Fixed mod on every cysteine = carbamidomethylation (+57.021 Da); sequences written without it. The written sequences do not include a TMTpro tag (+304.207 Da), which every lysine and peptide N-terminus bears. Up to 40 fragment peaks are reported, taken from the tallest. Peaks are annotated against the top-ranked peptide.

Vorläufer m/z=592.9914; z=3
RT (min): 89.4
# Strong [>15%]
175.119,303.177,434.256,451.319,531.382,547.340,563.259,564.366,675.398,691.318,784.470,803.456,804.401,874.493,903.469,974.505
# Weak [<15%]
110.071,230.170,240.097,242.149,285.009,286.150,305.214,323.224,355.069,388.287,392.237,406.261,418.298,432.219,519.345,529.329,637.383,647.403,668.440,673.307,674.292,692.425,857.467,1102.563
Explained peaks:
175.12	y1 +R
303.18	y2 +Q
432.22	y3 +E
563.26	y4 +M
691.32	y5 +Q
804.40	y6 +L
903.47	y7 +V
974.51	y8 +A
1102.56	y9 +Q
434.26	b1 +E
547.34	b2 +L
675.40	b3 +Q
803.46	b4 +Q
874.49	b5 +A
286.15	y2-NH3
673.31	y5-H2O
674.29	y5-NH3
529.33	b2-H2O
857.47	b5-NH3
406.26	a1
519.35	a2
647.40	a3
242.15	internal LQ
305.21	cleaved tag
Top candidate: ELQQAVLQMEQR
Posterior probability: 99%
Mods: only the fixed ones | Formula: C69[13C]7H130N20[15N]2O24S | Intensity explained: 78% | Bond coverage: 11 of 11 | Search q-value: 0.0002 | Protein match: Nucleobindin-1 (Nucb1, Q02819) | Taxon: Mus musculus

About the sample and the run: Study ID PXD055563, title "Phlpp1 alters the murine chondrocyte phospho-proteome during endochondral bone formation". The sample comes from Mus musculus. Sample details: material: chondrocytes; extract: total protein (unenriched); fraction: 12. The protein sample was treated with trypsin for digestion. The experiment used Orbitrap Fusion Lumos as its mass spectrometer.